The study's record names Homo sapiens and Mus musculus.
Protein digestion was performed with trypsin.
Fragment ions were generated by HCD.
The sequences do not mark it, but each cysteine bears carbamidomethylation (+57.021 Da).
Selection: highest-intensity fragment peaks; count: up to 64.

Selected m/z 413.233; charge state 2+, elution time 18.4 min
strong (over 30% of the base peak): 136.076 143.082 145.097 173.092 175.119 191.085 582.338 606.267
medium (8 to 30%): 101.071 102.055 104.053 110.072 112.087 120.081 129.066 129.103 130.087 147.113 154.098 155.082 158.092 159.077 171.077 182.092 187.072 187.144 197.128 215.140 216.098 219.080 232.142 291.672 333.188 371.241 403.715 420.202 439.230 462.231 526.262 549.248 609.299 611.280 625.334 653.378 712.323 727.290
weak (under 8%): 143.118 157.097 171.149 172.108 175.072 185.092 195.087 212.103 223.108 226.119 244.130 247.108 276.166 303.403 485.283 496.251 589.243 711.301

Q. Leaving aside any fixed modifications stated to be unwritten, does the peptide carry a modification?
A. Modifications to report: none.

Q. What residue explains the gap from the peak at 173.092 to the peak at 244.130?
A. The match is alanine (A): gap 71.038, residue mass 71.037.

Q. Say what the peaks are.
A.
y1 +R	175.119
y3 +PV	371.241
y4 +N	485.283
y5 +P	582.338
y5²⁺	291.672
y6 +A	653.378
b2 +TA	173.092
b3 +A	244.130
y1-NH3	158.092
b2-H2O	155.082
b3-H2O	226.119
a2	145.097
immonium R-NH3	112.087

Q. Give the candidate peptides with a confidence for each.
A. TAAPNPVR
Estimated probability: 99%

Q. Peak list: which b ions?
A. b2 and b3.